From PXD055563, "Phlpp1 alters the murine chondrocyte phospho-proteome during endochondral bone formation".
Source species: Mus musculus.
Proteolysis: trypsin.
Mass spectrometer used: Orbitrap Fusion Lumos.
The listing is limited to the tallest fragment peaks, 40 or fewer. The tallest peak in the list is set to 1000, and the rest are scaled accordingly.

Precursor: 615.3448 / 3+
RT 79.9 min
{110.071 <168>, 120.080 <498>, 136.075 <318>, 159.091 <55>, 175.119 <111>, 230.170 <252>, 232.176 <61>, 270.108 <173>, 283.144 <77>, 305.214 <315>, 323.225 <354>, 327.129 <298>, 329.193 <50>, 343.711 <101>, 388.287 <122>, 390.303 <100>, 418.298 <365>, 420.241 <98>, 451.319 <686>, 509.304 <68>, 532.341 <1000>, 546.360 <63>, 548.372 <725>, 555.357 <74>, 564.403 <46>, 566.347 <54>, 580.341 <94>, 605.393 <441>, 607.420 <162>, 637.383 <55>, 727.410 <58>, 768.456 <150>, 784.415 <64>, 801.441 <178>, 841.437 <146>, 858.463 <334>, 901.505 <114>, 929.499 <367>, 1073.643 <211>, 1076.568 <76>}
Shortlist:
1. (+304.21)-LNPGDGAFYGPK(+304.21) | 70%
2. (+304.21)-INPGDGAFYGPK(+304.21) | 30%
These differ only by I and L, which have the same mass.
Matched peaks (first sequence): 120.080 imm. F, 136.075 imm. Y, 270.108 internal PGD, 305.214 whole tag, 327.129 internal PGDG, 390.303 a1, 418.298 b1, 451.319 y1, 532.341 b2, 548.372 y2, 605.393 y3, 768.456 y4, 784.415 b5-17, 801.441 b5, 841.437 b6-17, 858.463 b6, 901.505 a7, 929.499 b7, 1076.568 b8